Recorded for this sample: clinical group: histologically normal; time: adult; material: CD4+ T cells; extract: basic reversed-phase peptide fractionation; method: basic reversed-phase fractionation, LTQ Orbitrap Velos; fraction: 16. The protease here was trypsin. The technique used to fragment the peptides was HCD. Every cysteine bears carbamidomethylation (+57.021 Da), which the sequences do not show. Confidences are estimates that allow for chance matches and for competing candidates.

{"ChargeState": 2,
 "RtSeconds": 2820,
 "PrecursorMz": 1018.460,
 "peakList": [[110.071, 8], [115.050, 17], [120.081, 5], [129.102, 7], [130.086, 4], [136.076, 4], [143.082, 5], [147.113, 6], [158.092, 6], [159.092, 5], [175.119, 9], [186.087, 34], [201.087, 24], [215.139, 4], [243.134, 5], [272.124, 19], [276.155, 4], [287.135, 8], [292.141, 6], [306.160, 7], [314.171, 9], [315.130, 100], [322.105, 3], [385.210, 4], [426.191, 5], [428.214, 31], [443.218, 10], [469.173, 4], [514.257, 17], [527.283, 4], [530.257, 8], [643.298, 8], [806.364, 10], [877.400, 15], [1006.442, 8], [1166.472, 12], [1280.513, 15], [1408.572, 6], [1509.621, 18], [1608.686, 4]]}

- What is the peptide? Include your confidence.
  * [Carbamyl]-AAELVTQNCEAYEAHMR: 0.99

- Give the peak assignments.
  175.119: y1
306.160: y2
443.218: y3
514.257: y4
643.298: y5
806.364: y6
877.400: y7
1006.442: y8
1166.472: y9
1280.513: y10
1408.572: y11
1509.621: y12
1608.686: y13
115.050: b1
186.087: b2
315.130: b3
428.214: b4
527.283: b5
426.191: y3-NH3
158.092: a2
287.135: a3
201.087: int. AE
215.139: int. EL-CO
243.134: int. EL
314.171: int. AEL
110.071: H immonium
136.076: Y immonium